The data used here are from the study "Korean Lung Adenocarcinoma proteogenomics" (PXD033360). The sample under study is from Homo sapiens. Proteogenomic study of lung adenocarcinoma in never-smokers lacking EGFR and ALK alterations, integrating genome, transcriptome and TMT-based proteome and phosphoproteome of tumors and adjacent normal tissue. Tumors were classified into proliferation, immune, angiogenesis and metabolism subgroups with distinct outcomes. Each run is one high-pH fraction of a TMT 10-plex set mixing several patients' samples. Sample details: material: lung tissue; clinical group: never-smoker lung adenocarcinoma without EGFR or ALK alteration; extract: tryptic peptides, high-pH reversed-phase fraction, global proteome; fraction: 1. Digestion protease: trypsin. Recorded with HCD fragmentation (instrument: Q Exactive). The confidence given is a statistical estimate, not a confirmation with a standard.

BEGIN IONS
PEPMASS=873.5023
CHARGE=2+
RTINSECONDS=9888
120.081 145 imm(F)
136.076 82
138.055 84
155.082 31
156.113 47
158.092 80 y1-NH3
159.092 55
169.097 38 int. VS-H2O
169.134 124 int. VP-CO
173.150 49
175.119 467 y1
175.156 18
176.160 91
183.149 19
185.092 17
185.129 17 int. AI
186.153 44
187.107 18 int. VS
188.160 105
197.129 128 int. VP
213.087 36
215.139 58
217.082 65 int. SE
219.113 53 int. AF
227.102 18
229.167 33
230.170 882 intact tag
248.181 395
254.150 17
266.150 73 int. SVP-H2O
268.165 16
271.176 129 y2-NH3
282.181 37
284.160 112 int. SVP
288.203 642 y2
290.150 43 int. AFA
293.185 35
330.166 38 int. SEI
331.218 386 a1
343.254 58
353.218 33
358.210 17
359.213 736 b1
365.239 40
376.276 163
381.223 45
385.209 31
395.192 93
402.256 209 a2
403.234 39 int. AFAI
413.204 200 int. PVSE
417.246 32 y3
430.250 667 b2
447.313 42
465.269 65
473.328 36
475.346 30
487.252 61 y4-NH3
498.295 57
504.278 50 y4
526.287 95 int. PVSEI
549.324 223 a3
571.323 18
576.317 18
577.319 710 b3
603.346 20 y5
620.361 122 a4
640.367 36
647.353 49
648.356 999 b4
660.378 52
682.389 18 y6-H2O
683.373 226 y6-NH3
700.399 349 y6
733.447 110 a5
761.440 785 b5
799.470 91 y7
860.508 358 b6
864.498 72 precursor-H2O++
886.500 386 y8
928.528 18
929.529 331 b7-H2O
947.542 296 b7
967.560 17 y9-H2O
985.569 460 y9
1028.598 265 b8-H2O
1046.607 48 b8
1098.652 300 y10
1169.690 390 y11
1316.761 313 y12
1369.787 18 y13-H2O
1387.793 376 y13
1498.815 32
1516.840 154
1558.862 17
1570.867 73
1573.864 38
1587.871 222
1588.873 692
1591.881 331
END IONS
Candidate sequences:
1. (tmt)-EAFAIVSVPVSEIR (99%)
Formula: C77[13C]4H133N18[15N]O23
Mass error: -1.5 ppm
Backbone bonds with an ion: 13 of 13
From protein: Inositol 1,4,5-trisphosphate-gated calcium channel ITPR3 (ITPR3, Q14573)
Residues: 427-440
Neutral mass: 1744.990 Da
Stretches of unproven order: none